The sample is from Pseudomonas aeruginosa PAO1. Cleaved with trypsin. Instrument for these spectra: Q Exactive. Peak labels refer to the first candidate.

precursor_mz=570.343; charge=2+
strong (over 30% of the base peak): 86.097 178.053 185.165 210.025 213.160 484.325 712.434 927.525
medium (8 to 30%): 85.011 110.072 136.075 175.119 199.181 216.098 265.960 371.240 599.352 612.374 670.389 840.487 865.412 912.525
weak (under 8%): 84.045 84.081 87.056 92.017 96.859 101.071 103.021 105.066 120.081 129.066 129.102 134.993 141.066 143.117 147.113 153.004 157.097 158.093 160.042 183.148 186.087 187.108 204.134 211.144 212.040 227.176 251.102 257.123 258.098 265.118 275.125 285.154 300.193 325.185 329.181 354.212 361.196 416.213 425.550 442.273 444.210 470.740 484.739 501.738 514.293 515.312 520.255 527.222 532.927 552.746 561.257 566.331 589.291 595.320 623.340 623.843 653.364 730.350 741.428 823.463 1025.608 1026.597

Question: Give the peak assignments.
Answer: 175.119 [y1], 371.240 [y3], 484.325 [y4], 599.352 [y5], 712.434 [y6], 840.487 [y7], 927.525 [y8], 1026.597 [y9], 213.160 [b2], 300.193 [b3], 158.093 [y1-NH3], 354.212 [y3-NH3], 823.463 [y7-NH3], 185.165 [a2], 183.148 [internal-IP-CO], 187.108 [internal-VS], 211.144 [internal-IP], 216.098 [internal-SQ], 329.181 [internal-SQL], 444.210 [internal-SQLD], 84.045 [imm Q-NH3], 86.097 [imm L/I], 101.071 [imm Q]

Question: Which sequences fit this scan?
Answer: IVSQLDIPVR
Estimated confidence: almost certain, 99%

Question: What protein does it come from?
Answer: Fimbrial assembly protein PilQ (pilQ, P34750), residues 439 to 448.

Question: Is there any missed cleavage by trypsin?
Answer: No missed cleavages.

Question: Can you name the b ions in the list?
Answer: b2 and b3.

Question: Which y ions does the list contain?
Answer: y1, y3, y4, y5, y6, y7, y8 and y9.